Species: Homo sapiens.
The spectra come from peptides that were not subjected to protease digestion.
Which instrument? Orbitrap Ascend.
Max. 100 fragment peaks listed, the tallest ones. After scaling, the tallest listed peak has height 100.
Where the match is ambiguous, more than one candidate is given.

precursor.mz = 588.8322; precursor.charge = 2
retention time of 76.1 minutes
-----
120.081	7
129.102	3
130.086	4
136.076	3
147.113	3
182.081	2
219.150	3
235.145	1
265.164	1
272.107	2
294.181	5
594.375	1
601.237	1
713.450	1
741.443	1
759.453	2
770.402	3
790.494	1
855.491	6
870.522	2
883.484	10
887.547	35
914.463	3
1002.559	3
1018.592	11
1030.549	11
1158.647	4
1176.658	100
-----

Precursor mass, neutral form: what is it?
With 1.00728 as the proton mass, (m/z − 1.00728) × 2 = 1175.650 Da.

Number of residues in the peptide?
Peptide length = 10 residues.

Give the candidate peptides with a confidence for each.
GTMPLRNIFK [99%]

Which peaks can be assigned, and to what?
{"y_1": 147.113, "y_2": 294.181, "y_6": 790.494, "y_7": 887.547, "y_8": 1018.592, "b_7": 770.402, "b_8": 883.484, "b_9": 1030.549, "y_1-18": 129.102, "y_1-17": 130.086, "y_7-17": 870.522, "b_3-18": 272.107, "a_8": 855.491, "a_9": 1002.559, "prec": 1176.658, "int. PLRNI": 594.375, "int. PLRNIF": 741.443, "imm(F)": 120.081}

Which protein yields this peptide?
Very-long-chain enoyl-CoA reductase (TECR, Q9NZ01), residues 154 to 163.

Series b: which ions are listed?
b7, b8 and b9.

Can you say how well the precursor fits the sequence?
The calculated m/z is 588.8315, so the error is +1.1 ppm.

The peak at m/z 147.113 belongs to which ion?
The peak at m/z 147.113 is y_1: the last residue (K), charge 1+.